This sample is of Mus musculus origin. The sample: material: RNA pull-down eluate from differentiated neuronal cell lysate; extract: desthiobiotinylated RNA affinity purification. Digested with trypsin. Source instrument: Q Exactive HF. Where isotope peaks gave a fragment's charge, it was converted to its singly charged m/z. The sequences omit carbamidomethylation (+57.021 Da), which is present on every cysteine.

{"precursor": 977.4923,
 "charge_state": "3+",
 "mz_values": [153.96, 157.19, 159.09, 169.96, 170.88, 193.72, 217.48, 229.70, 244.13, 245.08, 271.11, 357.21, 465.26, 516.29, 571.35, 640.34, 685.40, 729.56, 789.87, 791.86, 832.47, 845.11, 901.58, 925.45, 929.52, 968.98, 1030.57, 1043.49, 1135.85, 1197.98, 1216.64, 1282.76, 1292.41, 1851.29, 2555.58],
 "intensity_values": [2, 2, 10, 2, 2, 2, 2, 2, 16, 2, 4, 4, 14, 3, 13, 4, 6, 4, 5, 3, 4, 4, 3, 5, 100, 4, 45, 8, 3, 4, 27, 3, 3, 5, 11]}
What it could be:
- SGVISDNELQQALSNGTWTPFNPVTVR (90%)
Modifications: none
Monoisotopic mass: 2929.4570 Da
Backbone bonds with an ion: 9 of 26
Organism: Mus musculus
Observed mass: 2929.455 Da
Matched peaks: {"imm(W)": 159.09, "b3": 244.13, "b4": 357.21, "y8(2+)": 465.26, "y5": 571.35, "y6": 685.40, "y7": 832.47, "y8": 929.52, "y9": 1030.57, "b10": 1043.49, "y10": 1216.64}